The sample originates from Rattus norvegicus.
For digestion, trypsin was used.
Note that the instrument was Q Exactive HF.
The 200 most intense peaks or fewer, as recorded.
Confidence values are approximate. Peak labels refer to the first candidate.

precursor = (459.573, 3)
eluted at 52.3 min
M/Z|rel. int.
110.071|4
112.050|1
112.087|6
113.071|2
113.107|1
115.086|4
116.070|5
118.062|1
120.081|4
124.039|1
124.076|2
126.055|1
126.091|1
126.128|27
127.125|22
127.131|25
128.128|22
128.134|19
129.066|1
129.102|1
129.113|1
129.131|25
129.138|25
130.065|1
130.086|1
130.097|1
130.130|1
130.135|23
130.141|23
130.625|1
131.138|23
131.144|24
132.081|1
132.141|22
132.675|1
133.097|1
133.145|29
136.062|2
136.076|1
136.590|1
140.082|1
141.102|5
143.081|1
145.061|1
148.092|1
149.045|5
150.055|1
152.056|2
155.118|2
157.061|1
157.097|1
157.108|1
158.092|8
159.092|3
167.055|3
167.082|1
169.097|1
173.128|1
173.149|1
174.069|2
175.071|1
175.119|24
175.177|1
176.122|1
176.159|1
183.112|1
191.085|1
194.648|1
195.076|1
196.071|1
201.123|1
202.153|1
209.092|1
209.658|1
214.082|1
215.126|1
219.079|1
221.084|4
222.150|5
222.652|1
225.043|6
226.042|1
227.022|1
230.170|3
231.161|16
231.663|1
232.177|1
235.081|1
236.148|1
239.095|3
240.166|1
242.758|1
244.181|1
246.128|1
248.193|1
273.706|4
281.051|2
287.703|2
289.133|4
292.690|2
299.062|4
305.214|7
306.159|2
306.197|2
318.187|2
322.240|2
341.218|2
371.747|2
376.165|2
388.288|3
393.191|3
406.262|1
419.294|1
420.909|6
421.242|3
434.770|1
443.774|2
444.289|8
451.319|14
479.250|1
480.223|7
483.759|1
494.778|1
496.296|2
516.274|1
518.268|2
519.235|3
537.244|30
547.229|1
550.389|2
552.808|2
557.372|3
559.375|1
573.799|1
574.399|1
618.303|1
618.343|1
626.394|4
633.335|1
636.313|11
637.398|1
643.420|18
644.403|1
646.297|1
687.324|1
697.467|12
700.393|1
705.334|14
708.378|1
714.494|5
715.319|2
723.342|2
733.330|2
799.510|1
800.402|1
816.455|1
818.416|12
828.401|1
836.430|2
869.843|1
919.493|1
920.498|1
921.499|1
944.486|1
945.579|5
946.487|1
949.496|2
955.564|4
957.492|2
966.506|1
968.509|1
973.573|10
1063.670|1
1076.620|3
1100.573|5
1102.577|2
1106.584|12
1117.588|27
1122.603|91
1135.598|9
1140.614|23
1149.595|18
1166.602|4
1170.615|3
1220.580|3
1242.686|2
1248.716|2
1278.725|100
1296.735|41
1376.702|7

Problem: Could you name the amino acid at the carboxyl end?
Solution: Arginine, written R.

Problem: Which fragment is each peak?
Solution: {"112.087": "Imm-R-NH3", "126.128": "reporter", "127.125": "reporter", "127.131": "reporter", "128.128": "reporter", "128.134": "reporter", "129.113": "Imm-R", "129.131": "reporter", "129.138": "reporter", "130.130": "reporter", "130.135": "reporter", "130.141": "reporter", "131.138": "reporter", "131.144": "reporter", "132.141": "reporter", "133.145": "reporter", "157.108": "y1-H2O+", "158.092": "y1-NH3+", "175.119": "y1+", "176.122": "y1+ isotope", "231.161": "b1++", "231.663": "b1++ isotope", "287.703": "b2++", "289.133": "y2-NH3+", "305.214": "tag ion", "306.159": "y2+", "371.747": "b4-H3PO4++", "376.165": "y3-NH3+", "393.191": "y3+", "443.774": "b6-H3PO4++", "480.223": "y4+", "483.759": "b6-H2O++", "519.235": "y5-H2O+", "537.244": "y5+", "552.808": "b8-H3PO4++", "557.372": "b2-NH3+", "574.399": "b2+", "618.303": "y6-H2O+", "636.313": "y6+", "643.420": "b3-H3PO4+", "705.334": "y7-H3PO4+", "799.510": "b5-H3PO4+", "818.416": "y8-H3PO4+", "966.506": "b6-H2O+", "973.573": "b7-H3PO4+", "1376.702": "precursor+"}

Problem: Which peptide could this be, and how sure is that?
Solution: [TMTpro]-RLS[Phospho]VGSSMR
Reliability: 99%